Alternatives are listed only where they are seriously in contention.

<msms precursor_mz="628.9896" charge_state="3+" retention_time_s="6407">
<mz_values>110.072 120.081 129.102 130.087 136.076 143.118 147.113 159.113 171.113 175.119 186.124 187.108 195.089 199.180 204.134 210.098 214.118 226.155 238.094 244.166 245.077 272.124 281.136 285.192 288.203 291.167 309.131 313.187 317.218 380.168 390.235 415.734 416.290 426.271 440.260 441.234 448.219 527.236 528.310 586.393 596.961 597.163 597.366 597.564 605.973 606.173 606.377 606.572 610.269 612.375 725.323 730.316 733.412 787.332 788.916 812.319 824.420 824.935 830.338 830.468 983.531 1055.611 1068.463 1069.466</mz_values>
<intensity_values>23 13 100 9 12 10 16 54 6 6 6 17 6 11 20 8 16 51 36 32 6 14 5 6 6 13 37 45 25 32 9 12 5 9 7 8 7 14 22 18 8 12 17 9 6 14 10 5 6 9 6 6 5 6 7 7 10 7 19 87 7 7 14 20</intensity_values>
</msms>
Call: (+43.01)-GHAAFTSDPKPTIEVSGK
Confidence: 99%
Modified residues: carbamylation on the N-terminus
Formula: C82H129N23O28
Calculated mass: 1883.9377 Da
Mass error: +4.9 ppm
Share of listed intensity explained: 55%
Cleavages seen: 11 of 17
Protein match: Glutathione reductase, mitochondrial (GSR, P00390)
Position in protein: 172-189
Precursor neutral mass: 1883.947 Da
Order not shown by the fragments: G1-H2, T6-D8, P9-K10, T12-E14
Assignments: {"129.102": "y1-H2O", "830.468": "y8", "226.155": "internal PK", "309.131": "b3", "238.094": "b2", "380.168": "b4", "110.072": "imm. H", "528.310": "y10++", "204.134": "y2", "830.338": "b8", "187.108": "y2-NH3", "147.113": "y1", "527.236": "b5", "291.167": "y3", "120.081": "imm. F", "415.734": "y8++", "390.235": "y4", "130.087": "y1-NH3", "210.098": "a2", "441.234": "internal PTIE", "1055.611": "y10", "788.916": "y15++", "610.269": "b6-H2O", "186.124": "y2-H2O", "733.412": "y7", "281.136": "a3"}

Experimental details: The analysed material came from Homo sapiens. Experimental condition: material: cell line; strain: KURAMOCHI. Proteins were digested with trypsin. Peptide fragmentation: HCD.